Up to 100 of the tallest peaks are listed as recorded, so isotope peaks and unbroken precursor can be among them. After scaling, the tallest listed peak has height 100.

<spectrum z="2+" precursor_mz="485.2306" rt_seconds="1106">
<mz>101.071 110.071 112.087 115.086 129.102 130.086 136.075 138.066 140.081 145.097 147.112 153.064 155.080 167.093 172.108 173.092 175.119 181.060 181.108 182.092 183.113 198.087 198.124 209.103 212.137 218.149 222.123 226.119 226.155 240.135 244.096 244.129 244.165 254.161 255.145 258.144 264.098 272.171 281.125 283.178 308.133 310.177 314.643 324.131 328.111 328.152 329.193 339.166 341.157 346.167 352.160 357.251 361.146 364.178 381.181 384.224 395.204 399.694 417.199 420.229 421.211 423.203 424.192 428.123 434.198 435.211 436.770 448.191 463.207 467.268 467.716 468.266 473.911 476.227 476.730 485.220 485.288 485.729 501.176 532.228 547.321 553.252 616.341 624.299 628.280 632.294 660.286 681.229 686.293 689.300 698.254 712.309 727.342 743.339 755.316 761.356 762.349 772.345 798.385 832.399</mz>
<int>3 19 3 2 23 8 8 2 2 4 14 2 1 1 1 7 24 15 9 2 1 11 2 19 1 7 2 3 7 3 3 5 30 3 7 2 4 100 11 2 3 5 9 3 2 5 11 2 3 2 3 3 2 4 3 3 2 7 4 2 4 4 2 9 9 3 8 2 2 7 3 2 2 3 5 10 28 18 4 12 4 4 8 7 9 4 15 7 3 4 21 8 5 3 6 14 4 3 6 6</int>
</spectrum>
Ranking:
- HAHADQYK (99%)
Modifications: none | Elemental formula: C42H60N14O13 | Theoretical neutral mass: 968.4464 Da | Error: +0.2 ppm | Bond coverage: 7 of 7 | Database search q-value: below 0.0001
Fragment assignments:
y1 +K	147.112
y2 +Y	310.177
y4 +DQ	553.252
y5 +A	624.299
y6 +H	761.356
y6 2+	381.181
y7 +A	832.399
b2 +HA	209.103
b3 +H	346.167
b4 +A	417.199
b5 +D	532.228
b6 +Q	660.286
y1-H2O	129.102
y1-NH3	130.086
y3-NH3	421.211
y6-H2O	743.339
b3-H2O	328.152
a2	181.108
a6	632.294
parent-H2O 2+	476.227
internal HAD	324.131
immonium Q	101.071
immonium H	110.071
immonium Y	136.075

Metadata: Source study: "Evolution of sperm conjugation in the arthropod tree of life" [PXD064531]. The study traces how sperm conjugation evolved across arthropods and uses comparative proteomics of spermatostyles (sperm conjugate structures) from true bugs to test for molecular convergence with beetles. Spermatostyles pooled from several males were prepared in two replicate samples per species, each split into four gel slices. Conditions of this sample: organism: Cuerna striata; material: spermatostyles (pooled from several males); extract: SDS-PAGE gel slice, in-gel tryptic digest; fraction: gel slice 3. For digestion, trypsin was used. Note that the instrument was Orbitrap Fusion Lumos.